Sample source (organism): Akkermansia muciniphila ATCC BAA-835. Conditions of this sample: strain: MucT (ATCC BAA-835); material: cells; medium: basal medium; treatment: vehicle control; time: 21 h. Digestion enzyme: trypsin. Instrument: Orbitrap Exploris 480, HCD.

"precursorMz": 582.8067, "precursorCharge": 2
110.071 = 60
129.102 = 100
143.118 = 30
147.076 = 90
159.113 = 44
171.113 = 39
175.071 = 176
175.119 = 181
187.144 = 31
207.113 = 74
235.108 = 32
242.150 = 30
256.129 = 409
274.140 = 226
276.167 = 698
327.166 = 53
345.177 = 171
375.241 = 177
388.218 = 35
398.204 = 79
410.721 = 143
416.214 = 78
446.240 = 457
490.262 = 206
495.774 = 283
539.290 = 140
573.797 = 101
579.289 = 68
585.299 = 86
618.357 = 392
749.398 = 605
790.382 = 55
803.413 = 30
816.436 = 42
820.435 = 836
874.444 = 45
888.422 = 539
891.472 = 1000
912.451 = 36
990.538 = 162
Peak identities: 175.119: y1; 490.262: y4; 618.357: y5; 749.398: y6; 820.435: y7; 410.721: y7++; 891.472: y8; 446.240: y8++; 990.538: y9; 495.774: y9++; 539.290: y10++; 175.071: b2; 274.140: b3; 345.177: b4; 416.214: b5; 790.382: b8; 803.413: y7-NH3; 874.444: y8-NH3; 256.129: b3-H2O; 327.166: b4-H2O; 398.204: b5-H2O; 147.076: a2; 388.218: a5; 573.797: parent-H2O++; 143.118: internal VA-CO; 171.113: internal VA; 242.150: internal VAA
Best hit: SSVAAMKDTVR (prob. 99%)
Mods: none
Monoisotopic mass: 1163.5969 Da
Intensity explained: 75%
Cleavages seen: 9 of 10
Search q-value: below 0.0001
From protein: Mammalian cell entry related domain protein (Amuc_0161, B2ULW1)
Species: Akkermansia muciniphila
Neutral mass: 1163.599 Da
Residues the ladder does not order: T9-V10